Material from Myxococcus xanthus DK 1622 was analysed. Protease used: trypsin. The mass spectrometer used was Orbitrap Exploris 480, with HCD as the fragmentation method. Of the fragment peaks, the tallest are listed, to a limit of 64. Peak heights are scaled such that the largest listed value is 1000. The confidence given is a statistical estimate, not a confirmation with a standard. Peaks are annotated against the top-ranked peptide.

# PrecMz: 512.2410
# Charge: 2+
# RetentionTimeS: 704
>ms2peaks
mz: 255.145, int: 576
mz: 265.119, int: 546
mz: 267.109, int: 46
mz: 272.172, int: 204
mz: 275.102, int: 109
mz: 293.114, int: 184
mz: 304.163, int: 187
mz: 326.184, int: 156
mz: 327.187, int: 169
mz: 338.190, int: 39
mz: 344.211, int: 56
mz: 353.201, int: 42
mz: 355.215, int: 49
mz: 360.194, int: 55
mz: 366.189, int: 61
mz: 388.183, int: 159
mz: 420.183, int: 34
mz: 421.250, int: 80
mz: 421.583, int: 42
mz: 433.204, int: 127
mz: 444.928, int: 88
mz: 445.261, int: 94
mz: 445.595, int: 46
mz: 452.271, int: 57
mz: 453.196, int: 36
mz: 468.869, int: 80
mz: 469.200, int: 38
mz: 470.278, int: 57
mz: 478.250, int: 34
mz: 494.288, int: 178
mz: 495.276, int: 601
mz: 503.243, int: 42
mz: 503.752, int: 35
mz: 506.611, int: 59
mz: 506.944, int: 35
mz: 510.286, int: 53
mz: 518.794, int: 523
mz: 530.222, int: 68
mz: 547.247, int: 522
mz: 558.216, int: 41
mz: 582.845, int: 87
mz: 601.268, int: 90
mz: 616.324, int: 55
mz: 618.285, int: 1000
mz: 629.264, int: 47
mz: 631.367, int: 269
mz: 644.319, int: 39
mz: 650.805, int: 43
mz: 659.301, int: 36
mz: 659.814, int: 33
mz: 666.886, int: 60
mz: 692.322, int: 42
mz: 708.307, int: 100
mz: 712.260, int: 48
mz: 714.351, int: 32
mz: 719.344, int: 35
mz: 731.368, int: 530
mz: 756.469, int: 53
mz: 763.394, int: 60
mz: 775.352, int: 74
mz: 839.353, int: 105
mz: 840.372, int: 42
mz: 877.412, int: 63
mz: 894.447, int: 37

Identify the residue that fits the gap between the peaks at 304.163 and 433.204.
The match is glutamate (E): gap 129.041, residue mass 129.043.

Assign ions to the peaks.
304.163 = y_2+ +ER, 433.204 = y_3+ +E, 547.247 = y_4+ +N, 618.285 = y_5+ +A, 731.368 = y_6+ +L, 366.189 = y_6++, 894.447 = y_7+ +Y, 293.114 = b_2+ +EY, 530.222 = y_4-NH3+, 601.268 = y_5-NH3+, 714.351 = y_6-NH3+, 877.412 = y_7-NH3+, 275.102 = b_2-H2O+, 388.183 = b_3-H2O+, 265.119 = a_2+, 503.243 = p-H2O++

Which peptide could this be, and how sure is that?
  EYLANEER (0.99)

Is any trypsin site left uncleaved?
Zero.

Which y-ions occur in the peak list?
y2, y3, y4, y5, y6 and y7.